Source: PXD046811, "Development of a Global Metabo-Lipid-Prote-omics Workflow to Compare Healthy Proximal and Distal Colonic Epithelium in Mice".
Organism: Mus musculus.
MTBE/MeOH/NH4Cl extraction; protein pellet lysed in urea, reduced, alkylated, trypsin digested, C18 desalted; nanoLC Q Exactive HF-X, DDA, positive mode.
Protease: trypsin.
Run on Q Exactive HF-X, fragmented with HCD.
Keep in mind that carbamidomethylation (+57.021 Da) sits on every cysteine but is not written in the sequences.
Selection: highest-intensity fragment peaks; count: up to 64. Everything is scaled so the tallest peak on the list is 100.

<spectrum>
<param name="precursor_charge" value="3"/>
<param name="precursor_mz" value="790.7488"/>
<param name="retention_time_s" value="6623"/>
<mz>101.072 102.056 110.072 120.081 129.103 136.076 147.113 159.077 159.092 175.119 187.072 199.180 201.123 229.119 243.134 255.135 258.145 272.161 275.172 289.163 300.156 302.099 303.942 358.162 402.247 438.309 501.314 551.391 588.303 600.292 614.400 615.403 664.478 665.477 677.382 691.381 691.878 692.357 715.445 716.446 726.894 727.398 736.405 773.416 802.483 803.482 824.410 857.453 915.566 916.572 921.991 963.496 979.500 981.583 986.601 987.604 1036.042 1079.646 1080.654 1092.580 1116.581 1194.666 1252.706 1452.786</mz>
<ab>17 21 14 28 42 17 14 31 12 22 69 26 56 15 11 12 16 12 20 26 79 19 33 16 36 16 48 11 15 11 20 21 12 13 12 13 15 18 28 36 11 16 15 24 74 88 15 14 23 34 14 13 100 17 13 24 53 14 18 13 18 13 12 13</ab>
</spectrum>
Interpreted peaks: Imm-Q = 101.07; Imm-E = 102.06; y1-H2O = 129.10; y1 = 147.11; a2 = 159.08; b2 = 187.07; y2-NH3 = 258.15; a3 = 272.16; y2 = 275.17; b3 = 300.16; internal IDE = 358.16; y6-H2O = 727.40; y12 2+ = 736.41; y15 2+ = 921.99; y16 2+ = 979.50; y17 2+ = 1036.04; y18 2+ = 1092.58; y9 = 1116.58
Assignment: DALIDELELELDQKDELIQK, probability 0.90
Modified residues: none
Theoretical neutral mass: 2369.2214 Da
Mass error: +1.4 ppm
Backbone bonds with an ion: 8 of 19
Protein's organism: Mus musculus
Neutral mass: 2369.225 Da
Residues the ladder does not order: D1-A2, E6-E8, L9-L11, D12-I18